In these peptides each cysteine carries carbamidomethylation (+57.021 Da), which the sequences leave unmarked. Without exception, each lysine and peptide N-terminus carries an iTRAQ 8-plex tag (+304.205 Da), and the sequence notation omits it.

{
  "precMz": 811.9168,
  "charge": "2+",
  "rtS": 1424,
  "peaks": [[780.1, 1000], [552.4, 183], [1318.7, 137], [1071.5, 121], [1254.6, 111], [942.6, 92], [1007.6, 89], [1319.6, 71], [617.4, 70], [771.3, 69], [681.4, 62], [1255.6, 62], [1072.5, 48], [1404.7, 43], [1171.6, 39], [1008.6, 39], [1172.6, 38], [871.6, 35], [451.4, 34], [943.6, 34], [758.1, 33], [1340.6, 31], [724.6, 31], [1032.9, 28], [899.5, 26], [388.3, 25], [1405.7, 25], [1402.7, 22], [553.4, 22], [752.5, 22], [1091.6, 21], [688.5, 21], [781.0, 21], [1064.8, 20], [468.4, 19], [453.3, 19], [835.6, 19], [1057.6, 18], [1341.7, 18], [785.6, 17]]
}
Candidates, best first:
1. M[+15.9949]NDAFGDTK | high
PTMs: oxidation on M1
Calculated mass: 1621.8231 Da
Error: -2.5 ppm
Share of listed intensity explained: 28%
Bond coverage: 7 of 8
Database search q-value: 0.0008
Residues the ladder does not order: G6-D7
Fragment annotation: 451.4: y1 | 552.4: y2 | 553.4: y2 isotope | 681.4: b3 | 724.6: y4 | 752.5: b4 | 871.6: y5 | 899.5: b5 | 942.6: y6 | 943.6: y6 isotope | 1057.6: y7 | 1071.5: b7 | 1072.5: b7 isotope | 1171.6: y8 | 1172.6: b8

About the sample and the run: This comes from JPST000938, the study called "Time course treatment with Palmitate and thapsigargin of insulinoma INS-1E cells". Source organism: Rattus rattus. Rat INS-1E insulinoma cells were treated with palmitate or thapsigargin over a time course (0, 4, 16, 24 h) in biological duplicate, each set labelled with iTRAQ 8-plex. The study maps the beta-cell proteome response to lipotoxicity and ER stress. The sample: material: INS-1E insulinoma cells; strain: INS-1E. Proteolysis: trypsin. Mass spectrometer: LTQ Orbitrap Velos. Fragmentation method: CID. Low-resolution MS/MS; allow 0.5 m/z on fragment masses.